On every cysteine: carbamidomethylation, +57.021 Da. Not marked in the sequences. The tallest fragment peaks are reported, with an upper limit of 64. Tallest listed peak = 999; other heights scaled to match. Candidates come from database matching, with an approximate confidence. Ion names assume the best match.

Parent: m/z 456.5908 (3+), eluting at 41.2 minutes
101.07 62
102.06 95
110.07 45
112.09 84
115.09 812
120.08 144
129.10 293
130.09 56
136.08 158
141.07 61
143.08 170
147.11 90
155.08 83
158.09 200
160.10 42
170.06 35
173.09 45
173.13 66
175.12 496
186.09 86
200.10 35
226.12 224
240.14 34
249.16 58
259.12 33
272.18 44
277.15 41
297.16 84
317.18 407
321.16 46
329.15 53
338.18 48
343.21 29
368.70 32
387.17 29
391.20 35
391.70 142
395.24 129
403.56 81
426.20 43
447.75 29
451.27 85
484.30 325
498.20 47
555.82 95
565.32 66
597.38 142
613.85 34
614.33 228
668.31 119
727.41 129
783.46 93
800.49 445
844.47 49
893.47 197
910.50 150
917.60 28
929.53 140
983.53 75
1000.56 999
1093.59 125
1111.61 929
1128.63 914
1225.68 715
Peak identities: 175.12 [y1 +R], 800.49 [y6], 929.53 [y7 +E], 1128.63 [y9 +QA], 1225.68 [y10 +P], 143.08 [b2 +AA], 240.14 [b3 +P], 158.09 [y1-NH3], 484.30 [y4-NH3], 597.38 [y5-NH3], 783.46 [y6-NH3], 1111.61 [y9-NH3], 555.82 [y9-H2O^2], 115.09 [a2], 200.10 [int(QA)], 226.12 [int(PQ)], 297.16 [int(APQ)], 329.15 [int(QAE)], 387.17 [int(AEW)], 426.20 [int(PQAE)], 101.07 [immonium Q], 102.06 [immonium E], 112.09 [immonium R-NH3]
Peptide: AAPQAEWIGLRR, 0.99
Mods: none
Theoretical neutral mass: 1366.7470 Da
Mass error: +2.6 ppm
Bonds covered: 5 of 11
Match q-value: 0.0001
Precursor neutral mass: 1366.751 Da
Residues the ladder does not order: Q4-A5, W7-R11

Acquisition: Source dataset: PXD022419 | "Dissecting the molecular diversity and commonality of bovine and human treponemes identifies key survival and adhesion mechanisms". Sample conditions: material: cell pellet. Digest: trypsin. Data were collected on Q Exactive.